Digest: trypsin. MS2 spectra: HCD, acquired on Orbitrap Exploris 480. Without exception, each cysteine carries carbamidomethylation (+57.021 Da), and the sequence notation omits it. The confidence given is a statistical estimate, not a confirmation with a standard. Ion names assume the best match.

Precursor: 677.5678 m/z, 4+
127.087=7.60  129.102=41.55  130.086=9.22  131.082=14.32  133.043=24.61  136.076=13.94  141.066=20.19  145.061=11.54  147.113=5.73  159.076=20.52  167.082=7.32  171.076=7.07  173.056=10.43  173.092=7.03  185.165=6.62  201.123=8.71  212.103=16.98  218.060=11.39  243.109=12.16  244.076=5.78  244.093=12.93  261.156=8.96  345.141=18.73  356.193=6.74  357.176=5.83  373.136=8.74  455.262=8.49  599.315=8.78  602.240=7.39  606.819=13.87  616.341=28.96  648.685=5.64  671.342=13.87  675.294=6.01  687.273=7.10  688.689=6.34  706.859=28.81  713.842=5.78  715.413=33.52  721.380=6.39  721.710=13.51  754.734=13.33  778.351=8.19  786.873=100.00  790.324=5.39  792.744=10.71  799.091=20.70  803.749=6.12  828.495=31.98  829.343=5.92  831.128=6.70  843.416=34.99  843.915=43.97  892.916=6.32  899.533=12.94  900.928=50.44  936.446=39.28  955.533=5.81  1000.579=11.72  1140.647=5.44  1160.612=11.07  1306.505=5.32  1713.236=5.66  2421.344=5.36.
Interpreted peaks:
ion	m/z
y1-H2O	129.102
y6	715.413
y7	828.495
y5	616.341
imm C(cam)	133.043
internal-SQE	345.141
y2++	131.082
y8	899.533
y9	1000.579
a1	145.061
y10	1160.612
b1	173.056
y1-NH3	130.086
y2	261.156
y5-NH3	599.315
internal-QED	373.136
internal-LVNQ	455.262
b5	602.240
internal-NQL	356.193
internal-DQL	357.176
y1	147.113
b7	790.324
b12	1306.505
Shortlist:
1. (carb)-EKDGETSGSQEDQLCTALVNQLNK | 0.85
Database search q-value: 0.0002 | Precursor neutral mass: 2706.242 Da